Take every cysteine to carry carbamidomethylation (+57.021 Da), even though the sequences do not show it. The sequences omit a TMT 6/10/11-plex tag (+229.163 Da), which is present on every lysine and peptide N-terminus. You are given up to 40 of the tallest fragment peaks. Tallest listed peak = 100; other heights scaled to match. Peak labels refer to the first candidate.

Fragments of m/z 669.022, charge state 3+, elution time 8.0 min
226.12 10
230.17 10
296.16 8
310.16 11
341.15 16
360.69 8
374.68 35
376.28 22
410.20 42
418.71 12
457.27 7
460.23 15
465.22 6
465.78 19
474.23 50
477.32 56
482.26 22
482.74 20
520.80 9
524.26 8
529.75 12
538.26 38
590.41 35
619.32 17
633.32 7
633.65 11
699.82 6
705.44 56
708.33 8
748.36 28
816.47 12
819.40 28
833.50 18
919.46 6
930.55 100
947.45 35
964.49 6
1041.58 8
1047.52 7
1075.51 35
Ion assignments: {"376.28": "y1 +K", "477.32": "y2 +T", "590.41": "y3 +I", "705.44": "y4 +D", "833.50": "y5 +Q", "930.55": "y6 +P", "465.78": "y6^2", "482.26": "b2 +HD", "619.32": "b3 +H", "310.16": "b3^2", "748.36": "b4 +E", "374.68": "b4^2", "819.40": "b5 +A", "410.20": "b5^2", "947.45": "b6 +Q", "474.23": "b6^2", "1075.51": "b7 +Q", "538.26": "b7^2", "708.33": "b10^2 +PQD", "816.47": "y5-17", "457.27": "y6-17^2", "1041.58": "y7-17", "520.80": "y7-18^2", "465.22": "b6-18^2", "529.75": "b7-17^2", "699.82": "b10-17^2", "919.46": "a6", "1047.52": "a7", "226.12": "int QP", "341.15": "int PQD", "230.17": "intact tag"}
Leading candidate: HDHEAQQPQDITK - near certain
Formula: C80[13C]8H139N23[15N]2O28
Calculated mass: 2004.0430 Da
Intensity explained: 89%
Backbone bonds with an ion: 11 of 12
Species: Chlamydomonas reinhardtii
Measured neutral mass: 2004.044 Da
Residues whose order the peaks leave open: H1-D2

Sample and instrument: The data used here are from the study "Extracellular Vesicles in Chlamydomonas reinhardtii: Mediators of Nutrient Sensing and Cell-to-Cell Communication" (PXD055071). Organism: Chlamydomonas reinhardtii. Conditions of this sample: material: extracellular vesicles from culture medium. The protein sample was treated with trypsin for digestion. Tandem mass spectra were obtained on Orbitrap Fusion by means of HCD fragmentation.